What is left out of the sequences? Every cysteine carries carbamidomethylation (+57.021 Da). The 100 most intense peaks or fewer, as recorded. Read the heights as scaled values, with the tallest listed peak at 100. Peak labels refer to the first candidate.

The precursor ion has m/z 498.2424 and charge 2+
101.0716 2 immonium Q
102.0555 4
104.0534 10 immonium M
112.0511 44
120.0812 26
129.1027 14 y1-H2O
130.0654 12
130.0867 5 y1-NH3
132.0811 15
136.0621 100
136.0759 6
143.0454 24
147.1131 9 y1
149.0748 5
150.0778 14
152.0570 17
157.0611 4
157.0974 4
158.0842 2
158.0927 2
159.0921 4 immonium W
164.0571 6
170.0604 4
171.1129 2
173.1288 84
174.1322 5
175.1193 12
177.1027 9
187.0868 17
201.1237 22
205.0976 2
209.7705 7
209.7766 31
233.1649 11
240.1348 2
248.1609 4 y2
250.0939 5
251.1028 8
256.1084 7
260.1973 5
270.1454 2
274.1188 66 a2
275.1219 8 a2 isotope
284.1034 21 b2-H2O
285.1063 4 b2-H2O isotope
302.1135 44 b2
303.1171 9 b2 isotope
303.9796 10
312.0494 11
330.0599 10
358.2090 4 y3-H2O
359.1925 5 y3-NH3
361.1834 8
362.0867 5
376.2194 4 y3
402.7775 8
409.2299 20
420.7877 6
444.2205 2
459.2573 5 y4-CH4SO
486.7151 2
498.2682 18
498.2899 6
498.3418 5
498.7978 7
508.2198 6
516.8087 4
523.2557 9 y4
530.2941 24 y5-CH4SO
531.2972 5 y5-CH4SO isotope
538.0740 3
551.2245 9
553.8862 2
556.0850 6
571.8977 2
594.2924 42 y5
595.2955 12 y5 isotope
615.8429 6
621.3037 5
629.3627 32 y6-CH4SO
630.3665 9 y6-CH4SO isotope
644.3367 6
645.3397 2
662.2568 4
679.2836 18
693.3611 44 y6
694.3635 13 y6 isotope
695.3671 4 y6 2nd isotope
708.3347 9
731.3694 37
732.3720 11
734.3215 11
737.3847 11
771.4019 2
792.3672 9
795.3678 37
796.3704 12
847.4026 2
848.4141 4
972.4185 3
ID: DWVAM[Oxidation]QTK with an M+1 precursor
How sure: 90%
Chemical formula: C43H67N11O14S
Calculated mass: 993.4590 Da
Matched intensity: 32%
Backbone bonds with an ion: 6 of 7
Precursor neutral mass: 994.470 Da (M+1 peak)
Order not shown by the fragments: D1-W2
Probably mixed in: SLSSLM[Oxidation]GER [z=2] - 175.1193 y1, 201.1237 b2, 361.1834 y3, 508.2198 y4, 621.3037 y5, 708.3347 y6, 795.3678 y7

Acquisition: The sample derives from Mus musculus. The sample: material: brain hemisphere dissociated cells; genotype: wild type (R6/2 littermate); treatment: UV cross-linked (254 nm); extract: oligo(dT) pull-down of RNA-bound peptides; method: Q Exactive HF, C18 nanoLC, DDA. The protein sample was treated with trypsin for digestion. Tandem mass spectra were obtained by HCD.